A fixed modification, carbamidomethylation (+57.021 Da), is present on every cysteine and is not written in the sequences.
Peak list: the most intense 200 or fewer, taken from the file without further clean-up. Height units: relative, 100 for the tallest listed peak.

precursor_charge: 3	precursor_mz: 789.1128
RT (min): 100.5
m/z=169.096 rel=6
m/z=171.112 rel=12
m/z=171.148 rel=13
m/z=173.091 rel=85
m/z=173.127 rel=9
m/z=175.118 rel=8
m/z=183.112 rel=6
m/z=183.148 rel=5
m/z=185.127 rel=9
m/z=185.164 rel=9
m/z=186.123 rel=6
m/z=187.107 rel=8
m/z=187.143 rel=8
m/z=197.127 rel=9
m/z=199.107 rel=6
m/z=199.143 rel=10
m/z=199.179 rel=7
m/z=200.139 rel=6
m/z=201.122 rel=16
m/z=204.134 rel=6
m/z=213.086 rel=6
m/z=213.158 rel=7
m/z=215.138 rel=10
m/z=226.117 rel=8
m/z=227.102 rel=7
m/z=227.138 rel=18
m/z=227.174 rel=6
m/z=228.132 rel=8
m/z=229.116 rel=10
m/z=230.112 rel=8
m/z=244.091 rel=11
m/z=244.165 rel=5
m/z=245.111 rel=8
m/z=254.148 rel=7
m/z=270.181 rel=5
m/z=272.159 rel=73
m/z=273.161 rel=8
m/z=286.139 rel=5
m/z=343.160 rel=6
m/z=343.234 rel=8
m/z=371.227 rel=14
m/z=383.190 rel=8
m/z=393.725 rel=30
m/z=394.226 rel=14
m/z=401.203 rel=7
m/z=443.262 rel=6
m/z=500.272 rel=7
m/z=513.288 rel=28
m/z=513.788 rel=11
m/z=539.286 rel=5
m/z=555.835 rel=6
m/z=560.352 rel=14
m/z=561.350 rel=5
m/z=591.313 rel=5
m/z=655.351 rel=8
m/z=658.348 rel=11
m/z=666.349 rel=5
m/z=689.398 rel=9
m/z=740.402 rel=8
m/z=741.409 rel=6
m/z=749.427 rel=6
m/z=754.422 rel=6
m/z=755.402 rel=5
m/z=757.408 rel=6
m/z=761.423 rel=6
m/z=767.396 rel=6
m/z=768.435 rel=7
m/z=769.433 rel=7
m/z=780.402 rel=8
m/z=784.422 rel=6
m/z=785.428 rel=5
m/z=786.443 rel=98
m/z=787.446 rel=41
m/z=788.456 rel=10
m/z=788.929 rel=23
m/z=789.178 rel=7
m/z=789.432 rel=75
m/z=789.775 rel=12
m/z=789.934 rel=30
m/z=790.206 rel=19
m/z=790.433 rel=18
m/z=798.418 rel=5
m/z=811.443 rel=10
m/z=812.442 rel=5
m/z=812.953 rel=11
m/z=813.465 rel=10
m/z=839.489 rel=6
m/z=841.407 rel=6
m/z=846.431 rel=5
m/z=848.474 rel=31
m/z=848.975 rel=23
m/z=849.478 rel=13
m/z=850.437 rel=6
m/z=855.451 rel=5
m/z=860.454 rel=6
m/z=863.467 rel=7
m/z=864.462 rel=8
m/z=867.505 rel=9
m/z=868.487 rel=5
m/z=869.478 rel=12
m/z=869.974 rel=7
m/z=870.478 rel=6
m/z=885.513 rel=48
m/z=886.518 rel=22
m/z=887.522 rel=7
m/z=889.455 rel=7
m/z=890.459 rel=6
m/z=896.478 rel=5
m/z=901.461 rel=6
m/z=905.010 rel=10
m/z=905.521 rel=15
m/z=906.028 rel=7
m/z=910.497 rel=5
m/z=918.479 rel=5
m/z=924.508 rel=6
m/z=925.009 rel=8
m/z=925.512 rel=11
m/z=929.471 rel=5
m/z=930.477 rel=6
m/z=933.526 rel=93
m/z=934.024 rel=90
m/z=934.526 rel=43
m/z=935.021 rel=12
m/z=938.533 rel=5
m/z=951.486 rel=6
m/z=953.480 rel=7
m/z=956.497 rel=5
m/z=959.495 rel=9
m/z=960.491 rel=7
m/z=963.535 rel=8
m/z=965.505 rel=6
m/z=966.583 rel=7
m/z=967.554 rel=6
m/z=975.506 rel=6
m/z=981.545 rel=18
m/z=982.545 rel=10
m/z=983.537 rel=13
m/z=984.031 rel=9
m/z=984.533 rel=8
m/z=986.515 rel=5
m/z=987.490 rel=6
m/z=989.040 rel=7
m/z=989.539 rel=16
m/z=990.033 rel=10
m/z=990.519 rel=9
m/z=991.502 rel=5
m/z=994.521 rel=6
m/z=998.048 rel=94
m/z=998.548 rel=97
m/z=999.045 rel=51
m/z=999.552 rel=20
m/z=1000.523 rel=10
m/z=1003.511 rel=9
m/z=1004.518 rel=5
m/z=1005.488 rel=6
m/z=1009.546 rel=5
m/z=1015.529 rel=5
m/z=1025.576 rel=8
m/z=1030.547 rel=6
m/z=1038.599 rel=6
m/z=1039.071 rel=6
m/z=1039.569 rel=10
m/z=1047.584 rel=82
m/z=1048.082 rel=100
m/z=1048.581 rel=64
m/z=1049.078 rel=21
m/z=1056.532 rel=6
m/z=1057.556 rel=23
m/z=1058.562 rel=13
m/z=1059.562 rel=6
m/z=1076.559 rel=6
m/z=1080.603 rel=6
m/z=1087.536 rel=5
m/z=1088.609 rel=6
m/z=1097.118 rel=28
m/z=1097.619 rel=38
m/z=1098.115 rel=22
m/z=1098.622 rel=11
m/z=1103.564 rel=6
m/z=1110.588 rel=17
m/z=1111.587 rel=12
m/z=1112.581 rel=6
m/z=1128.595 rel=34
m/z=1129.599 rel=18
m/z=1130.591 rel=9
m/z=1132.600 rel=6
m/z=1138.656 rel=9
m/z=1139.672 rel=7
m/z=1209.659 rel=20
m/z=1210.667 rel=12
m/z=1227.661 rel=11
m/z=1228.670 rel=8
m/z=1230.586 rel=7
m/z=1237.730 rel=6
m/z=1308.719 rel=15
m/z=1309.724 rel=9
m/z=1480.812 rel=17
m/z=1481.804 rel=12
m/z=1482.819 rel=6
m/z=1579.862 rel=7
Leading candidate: TAVVEGLAQRIVAGDVPESLRGK, probability 99%
Elemental formula: C102H177N31O33 | Calculated monoisotopic mass: 2364.3125 Da | Error: +1.7 ppm | Matched intensity: 71% | Measured neutral mass: 2364.317 Da
Annotated peaks: {"204.134": "y2", "560.352": "y5", "689.398": "y6", "786.443": "y7", "393.725": "y7 2+", "885.513": "y8", "443.262": "y8 2+", "1000.523": "y9", "1057.556": "y10", "1128.595": "y11", "1227.661": "y12", "812.953": "y15 2+", "848.474": "y16 2+", "905.010": "y17 2+", "933.526": "y18 2+", "998.048": "y19 2+", "1047.584": "y20 2+", "1097.118": "y21 2+", "173.091": "b2", "272.159": "b3", "371.227": "b4", "500.272": "b5", "869.478": "b9", "1025.576": "b10", "513.288": "b10 2+", "1138.656": "b11", "1237.730": "b12", "1480.812": "b15", "1579.862": "b16", "186.123": "y2-H2O", "187.107": "y2-NH3", "768.435": "y7-H2O", "867.505": "y8-H2O", "868.487": "y8-NH3", "1110.588": "y11-H2O", "1209.659": "y12-H2O", "740.402": "y14-NH3 2+", "924.508": "y18-H2O 2+", "925.009": "y18-NH3 2+", "989.040": "y19-H2O 2+", "989.539": "y19-NH3 2+", "1039.071": "y20-NH3 2+", "1088.609": "y21-NH3 2+", "254.148": "b3-H2O", "539.286": "b6-H2O", "244.165": "a3", "343.234": "a4", "171.112": "internal-AV", "171.148": "internal-VV-CO", "173.127": "internal-SL-CO", "183.112": "internal-SL-H2O", "185.127": "internal-LA", "185.164": "internal-IV-CO", "197.127": "internal-VP", "199.107": "internal-PE-CO", "199.143": "internal-VV", "201.122": "internal-SL", "213.158": "internal-IV", "227.102": "internal-PE", "228.132": "internal-VAG", "229.116": "internal-VE", "244.091": "internal-AGD", "270.181": "internal-AVV", "286.139": "internal-VEG", "343.160": "internal-VAGD", "273.161": "b3 13C", "394.226": "y7 2+ 13C", "513.788": "b10 2+ 13C", "561.350": "y5 13C", "787.446": "y7 13C", "788.456": "y7 13C2", "848.975": "y16 2+ 13C", "849.478": "y16 2+ 13C2", "870.478": "b9 13C", "886.518": "y8 13C", "887.522": "y8 13C2", "925.512": "y18-NH3 2+ 13C", "934.024": "y18 2+ 13C", "934.526": "y18 2+ 13C2", "935.021": "y18 2+ 13C3", "990.033": "y19-NH3 2+ 13C", "998.548": "y19 2+ 13C", "999.045": "y19 2+ 13C2", "999.552": "y19 2+ 13C3", "1039.569": "y20-NH3 2+ 13C", "1048.082": "y20 2+ 13C", "1048.581": "y20 2+ 13C2", "1049.078": "y20 2+ 13C3", "1058.562": "y10 13C", "1059.562": "y10 13C2", "1097.619": "y21 2+ 13C", "1098.115": "y21 2+ 13C2", "1098.622": "y21 2+ 13C3", "1111.587": "y11-H2O 13C", "1129.599": "y11 13C", "1210.667": "y12-H2O 13C", "1228.670": "y12 13C", "1481.804": "b15 13C", "1482.819": "b15 13C2"}

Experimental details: The sample: organism: Homo sapiens; material: dental calculus (archaeological). Cleavage enzyme: trypsin. Fragment spectra were generated by HCD and measured on Q Exactive Plus.